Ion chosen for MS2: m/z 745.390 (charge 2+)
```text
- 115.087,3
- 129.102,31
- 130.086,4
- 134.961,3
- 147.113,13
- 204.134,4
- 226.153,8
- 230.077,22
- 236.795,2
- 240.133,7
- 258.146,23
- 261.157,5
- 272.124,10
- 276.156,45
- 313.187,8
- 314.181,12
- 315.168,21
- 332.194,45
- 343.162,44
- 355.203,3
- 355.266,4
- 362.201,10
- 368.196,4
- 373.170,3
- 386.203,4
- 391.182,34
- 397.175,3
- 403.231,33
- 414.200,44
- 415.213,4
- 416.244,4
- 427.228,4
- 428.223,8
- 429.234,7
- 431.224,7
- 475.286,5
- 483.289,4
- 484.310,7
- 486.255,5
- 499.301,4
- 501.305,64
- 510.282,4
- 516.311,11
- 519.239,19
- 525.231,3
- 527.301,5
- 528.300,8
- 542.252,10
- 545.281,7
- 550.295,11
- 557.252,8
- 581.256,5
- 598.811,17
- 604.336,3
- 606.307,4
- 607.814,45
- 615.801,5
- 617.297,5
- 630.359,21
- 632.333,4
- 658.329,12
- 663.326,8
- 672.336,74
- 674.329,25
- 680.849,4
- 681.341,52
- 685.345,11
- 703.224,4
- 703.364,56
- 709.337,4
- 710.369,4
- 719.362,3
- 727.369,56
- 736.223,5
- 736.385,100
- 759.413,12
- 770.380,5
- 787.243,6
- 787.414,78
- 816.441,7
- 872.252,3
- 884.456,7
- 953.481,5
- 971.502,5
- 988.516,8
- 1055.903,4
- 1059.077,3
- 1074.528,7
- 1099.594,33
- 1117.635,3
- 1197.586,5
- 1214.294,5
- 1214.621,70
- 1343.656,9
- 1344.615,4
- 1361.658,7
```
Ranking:
- KMREEIPSKDEK [near certain, 99%]
PTMs: none; Formula: C62H108N18O22S; Intensity explained: 56%; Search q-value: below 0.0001; Organism: Methanococcus maripaludis
Interpreted peaks: y1-H2O (129.102); y1-NH3 (130.086); y1 (147.113); y2-H2O (258.146); y2 (276.156); int PSK (313.187); y3-H2O (373.170); y3 (391.182); b3 (416.244); b8 2+ (486.255); b4 (545.281); b9 2+ (550.295); b10-H2O 2+ (598.811); y5 (606.307); b10 2+ (607.814); b11-H2O 2+ (663.326); b11 2+ (672.336); b5 (674.329); y11 2+ (681.341); y6-H2O (685.345); y6 (703.364); p-H2O 2+ (736.385); a6 (759.413); b6-NH3 (770.380); b6 (787.414); y7 (816.441); b7 (884.456); b8-H2O (953.481); b8 (971.502); y9 (1074.528); b9 (1099.594); b10-NH3 (1197.586); b10 (1214.621); b11 (1343.656); y11 (1361.658)

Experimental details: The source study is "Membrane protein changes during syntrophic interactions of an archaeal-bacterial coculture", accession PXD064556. Species in the dataset: Nitratidesulfovibrio vulgaris str. Hildenborough and Methanococcus maripaludis S2. Recorded for this sample: treatment: monoculture; material: whole cells; medium: CCMA medium, anaerobic, 37 °C; time: stationary phase. Proteolytic enzyme: trypsin. Acquisition: HCD on Orbitrap Exploris 480.